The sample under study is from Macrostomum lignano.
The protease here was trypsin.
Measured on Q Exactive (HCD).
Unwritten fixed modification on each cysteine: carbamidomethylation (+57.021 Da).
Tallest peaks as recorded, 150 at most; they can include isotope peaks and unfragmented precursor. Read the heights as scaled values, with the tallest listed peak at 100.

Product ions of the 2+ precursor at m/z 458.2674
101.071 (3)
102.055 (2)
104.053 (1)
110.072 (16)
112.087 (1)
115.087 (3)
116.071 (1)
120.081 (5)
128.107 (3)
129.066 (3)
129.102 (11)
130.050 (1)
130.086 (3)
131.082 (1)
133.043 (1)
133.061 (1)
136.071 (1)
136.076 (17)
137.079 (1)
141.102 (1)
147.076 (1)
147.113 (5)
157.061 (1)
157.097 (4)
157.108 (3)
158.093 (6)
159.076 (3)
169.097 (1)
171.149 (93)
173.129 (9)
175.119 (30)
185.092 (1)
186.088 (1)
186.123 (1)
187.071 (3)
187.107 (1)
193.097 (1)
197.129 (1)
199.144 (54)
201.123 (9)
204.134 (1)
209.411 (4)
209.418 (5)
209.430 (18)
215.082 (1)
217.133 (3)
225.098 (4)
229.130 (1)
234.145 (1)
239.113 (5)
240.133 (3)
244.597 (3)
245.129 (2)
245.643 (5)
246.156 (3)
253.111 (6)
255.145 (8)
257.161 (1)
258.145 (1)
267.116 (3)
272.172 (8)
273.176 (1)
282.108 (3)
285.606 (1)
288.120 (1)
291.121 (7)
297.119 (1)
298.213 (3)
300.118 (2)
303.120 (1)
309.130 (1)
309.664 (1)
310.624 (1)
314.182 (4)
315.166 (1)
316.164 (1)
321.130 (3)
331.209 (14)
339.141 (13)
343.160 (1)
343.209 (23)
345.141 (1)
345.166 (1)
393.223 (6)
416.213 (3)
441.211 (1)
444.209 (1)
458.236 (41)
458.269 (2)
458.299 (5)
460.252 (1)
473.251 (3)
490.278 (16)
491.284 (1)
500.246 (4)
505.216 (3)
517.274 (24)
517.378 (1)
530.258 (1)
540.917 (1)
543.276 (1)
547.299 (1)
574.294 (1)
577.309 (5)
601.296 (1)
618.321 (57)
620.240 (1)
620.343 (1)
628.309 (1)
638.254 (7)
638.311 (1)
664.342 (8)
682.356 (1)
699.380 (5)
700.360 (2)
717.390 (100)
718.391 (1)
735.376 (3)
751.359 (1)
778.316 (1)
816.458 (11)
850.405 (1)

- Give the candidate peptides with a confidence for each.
  1. VVVTGEGVR | very strong

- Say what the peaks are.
  175.119,y1
331.209,y3
460.252,y4
517.274,y5
618.321,y6
309.664,y6^2+
717.390,y7
816.458,y8
199.144,b2
298.213,b3
157.108,y1-H2O
158.093,y1-NH3
257.161,y2-NH3
314.182,y3-NH3
500.246,y5-NH3
601.296,y6-NH3
699.380,y7-H2O
700.360,y7-NH3
171.149,a2
458.269,precursor^2+
129.102,int(GV-CO)
131.082,int(TG-CO)
157.097,int(GV)
159.076,int(TG)
173.129,int(VT-CO)
187.071,int(GE)
201.123,int(VT)
240.133,int(VTG-H2O)
258.145,int(VTG)
288.120,int(TGE)
343.160,int(GEGV)
345.141,int(TGEG)
102.055,E immonium
112.087,R-NH3 immonium
718.391,y7 13C

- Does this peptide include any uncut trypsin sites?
  No site was missed.

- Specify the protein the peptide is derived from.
  Calponin-homology (CH) domain-containing protein (BOX15_Mlig032423g3, A0A267FWX4), residues 1158 to 1166; number of other genes with the same peptide: 5.

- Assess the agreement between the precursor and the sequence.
  Compared with the calculated m/z (458.2665), the error amounts to +1.9 ppm.